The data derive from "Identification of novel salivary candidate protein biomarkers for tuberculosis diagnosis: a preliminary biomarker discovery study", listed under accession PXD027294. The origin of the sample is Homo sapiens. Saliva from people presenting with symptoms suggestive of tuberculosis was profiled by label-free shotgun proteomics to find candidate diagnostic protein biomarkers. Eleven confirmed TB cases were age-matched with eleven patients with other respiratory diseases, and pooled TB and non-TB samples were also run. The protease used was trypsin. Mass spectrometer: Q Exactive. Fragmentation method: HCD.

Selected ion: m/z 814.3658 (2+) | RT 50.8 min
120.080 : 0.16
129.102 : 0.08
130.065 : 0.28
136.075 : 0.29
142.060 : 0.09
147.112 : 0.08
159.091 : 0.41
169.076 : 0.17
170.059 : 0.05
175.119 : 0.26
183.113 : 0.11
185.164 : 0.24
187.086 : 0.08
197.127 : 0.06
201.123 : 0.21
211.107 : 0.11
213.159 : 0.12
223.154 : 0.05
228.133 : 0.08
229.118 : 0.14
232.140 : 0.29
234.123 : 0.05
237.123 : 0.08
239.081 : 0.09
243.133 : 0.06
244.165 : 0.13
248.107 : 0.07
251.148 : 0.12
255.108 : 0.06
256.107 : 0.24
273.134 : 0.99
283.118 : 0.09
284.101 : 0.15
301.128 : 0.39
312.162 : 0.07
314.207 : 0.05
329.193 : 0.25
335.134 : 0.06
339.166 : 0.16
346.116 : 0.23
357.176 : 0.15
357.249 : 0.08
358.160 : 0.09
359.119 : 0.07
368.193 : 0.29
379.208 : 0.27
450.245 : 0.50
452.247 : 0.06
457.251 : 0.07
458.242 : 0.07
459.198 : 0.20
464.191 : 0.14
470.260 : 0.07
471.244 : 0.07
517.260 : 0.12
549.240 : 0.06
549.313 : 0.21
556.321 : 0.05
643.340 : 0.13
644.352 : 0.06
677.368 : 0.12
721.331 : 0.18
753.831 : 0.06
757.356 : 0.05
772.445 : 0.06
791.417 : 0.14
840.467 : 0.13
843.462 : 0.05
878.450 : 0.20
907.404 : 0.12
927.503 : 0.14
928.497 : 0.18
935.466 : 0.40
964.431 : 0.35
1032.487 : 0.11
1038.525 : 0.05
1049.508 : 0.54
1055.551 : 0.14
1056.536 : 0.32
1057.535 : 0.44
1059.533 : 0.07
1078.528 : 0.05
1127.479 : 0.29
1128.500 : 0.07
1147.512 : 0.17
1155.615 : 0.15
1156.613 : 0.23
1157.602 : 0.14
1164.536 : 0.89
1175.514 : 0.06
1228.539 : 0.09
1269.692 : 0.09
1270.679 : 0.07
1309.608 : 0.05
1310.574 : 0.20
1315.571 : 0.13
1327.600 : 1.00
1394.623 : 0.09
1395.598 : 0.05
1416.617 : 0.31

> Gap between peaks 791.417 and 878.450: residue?
Gap: 87.033 | Match: serine (S) | Residue mass: 87.032

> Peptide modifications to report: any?
Modifications to report: none.

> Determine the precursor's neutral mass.
A neutral mass of 1626.717 Da follows from (m/z − 1.00728) × 2.

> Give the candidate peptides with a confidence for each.
NWYDNGSNQVAFGR
Estimated probability: 0.99

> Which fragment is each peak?
m/z 175.119: y1 +R
m/z 232.140: y2 +G
m/z 379.208: y3 +F
m/z 450.245: y4 +A
m/z 549.313: y5 +V
m/z 677.368: y6 +Q
m/z 791.417: y7 +N
m/z 878.450: y8 +S
m/z 935.466: y9 +G
m/z 1049.508: y10 +N
m/z 1164.536: y11 +D
m/z 1327.600: y12 +Y
m/z 301.128: b2 +NW
m/z 464.191: b3 +Y
m/z 1032.487: y10-NH3
m/z 1147.512: y11-NH3
m/z 1310.574: y12-NH3
m/z 283.118: b2-H2O
m/z 284.101: b2-NH3
m/z 273.134: a2
m/z 228.133: int. QV
m/z 120.080: immonium F
m/z 136.075: immonium Y
m/z 159.091: immonium W

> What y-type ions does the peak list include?
y1, y2, y3, y4, y5, y6, y7, y8, y9, y10, y11 and y12.

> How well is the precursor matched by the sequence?
The expected m/z is 814.3660, making the error -0.3 ppm.